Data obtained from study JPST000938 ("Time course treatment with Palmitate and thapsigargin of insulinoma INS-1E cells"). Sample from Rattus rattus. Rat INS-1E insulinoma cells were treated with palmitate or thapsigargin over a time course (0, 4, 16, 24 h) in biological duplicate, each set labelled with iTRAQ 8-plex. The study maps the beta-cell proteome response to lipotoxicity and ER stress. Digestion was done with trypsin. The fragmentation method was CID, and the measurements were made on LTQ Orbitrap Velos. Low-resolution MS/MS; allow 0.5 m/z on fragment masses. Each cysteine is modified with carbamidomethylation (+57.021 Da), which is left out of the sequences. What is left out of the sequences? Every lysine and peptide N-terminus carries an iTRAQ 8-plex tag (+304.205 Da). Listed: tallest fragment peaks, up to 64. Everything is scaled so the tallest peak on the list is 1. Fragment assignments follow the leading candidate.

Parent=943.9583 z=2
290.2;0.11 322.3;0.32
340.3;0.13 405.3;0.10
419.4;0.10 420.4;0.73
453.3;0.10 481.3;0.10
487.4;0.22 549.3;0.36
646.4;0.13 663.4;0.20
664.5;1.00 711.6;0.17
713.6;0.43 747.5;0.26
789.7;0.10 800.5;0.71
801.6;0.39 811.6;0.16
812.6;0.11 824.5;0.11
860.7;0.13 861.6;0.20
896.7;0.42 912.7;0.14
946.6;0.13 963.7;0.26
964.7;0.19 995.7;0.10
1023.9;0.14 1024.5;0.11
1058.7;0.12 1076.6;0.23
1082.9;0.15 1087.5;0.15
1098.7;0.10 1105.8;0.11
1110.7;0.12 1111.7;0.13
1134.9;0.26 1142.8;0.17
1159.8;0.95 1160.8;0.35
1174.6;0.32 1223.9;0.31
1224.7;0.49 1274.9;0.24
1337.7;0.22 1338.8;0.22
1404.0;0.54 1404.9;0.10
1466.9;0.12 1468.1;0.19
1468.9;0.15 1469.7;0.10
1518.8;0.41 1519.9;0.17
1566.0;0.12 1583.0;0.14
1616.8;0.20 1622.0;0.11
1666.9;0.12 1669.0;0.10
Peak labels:
mz,ion
487.4,y(4)
713.6,y(6) +PE
800.5,y(7) +S
963.7,y(8) +Y
1076.6,y(9) +L
1223.9,y(10) +M[Oxidation]
1338.8,y(11) +D
420.4,b(1) +D
549.3,b(2) +E
664.5,b(3) +D
811.6,b(4) +M[Oxidation]
1087.5,b(6) +LY
1174.6,b(7) +S
946.6,y(8)-17
1058.7,y(9)-18
646.4,b(3)-18
801.6,y(7) iso1
812.6,b(4) iso1
964.7,y(8) iso1
Top candidate: DEDM[Oxidation]LYSPELAQR
Confidence: very high, 99%
Modified residues: oxidation on M4 | Chemical formula: C73[13C]7H127N20[15N]O29S | Monoisotopic mass: 1885.9034 Da | Precursor error: -0.7 ppm | Bond coverage: 8 of 12